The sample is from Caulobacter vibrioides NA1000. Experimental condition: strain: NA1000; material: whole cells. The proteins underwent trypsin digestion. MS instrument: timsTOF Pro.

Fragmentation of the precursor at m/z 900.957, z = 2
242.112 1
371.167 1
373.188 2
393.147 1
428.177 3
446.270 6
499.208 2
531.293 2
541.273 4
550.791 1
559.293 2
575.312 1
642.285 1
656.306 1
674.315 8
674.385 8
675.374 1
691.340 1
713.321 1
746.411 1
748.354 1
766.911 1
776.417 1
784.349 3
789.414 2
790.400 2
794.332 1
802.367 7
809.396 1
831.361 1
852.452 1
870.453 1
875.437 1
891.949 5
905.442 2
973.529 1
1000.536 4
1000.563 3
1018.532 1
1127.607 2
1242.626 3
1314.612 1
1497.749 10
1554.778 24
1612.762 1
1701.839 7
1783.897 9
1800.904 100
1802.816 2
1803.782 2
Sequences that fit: {"VFGPSADQPLDVEAVTR": "99%"}
Modified residues: none | Calculated monoisotopic mass: 1799.9054 Da | Bonds covered: 10 of 16 | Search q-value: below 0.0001 | Measured neutral mass: 1799.899 Da | Order not fixed by the main ion series: P4-A6, P9-L10, A14-R17
Peak identities:
242.112  GPS internal
446.270  y4
531.293  a6
541.273  b6-H2O
559.293  b6
575.312  y5
656.306  b7-H2O
674.315  b7
674.385  y6
784.349  b8-H2O
789.414  y7
802.367  b8
891.949  precursor-H2O^2
1127.607  y10
1242.626  y11
1497.749  y14
1554.778  y15
1701.839  y16
1800.904  precursor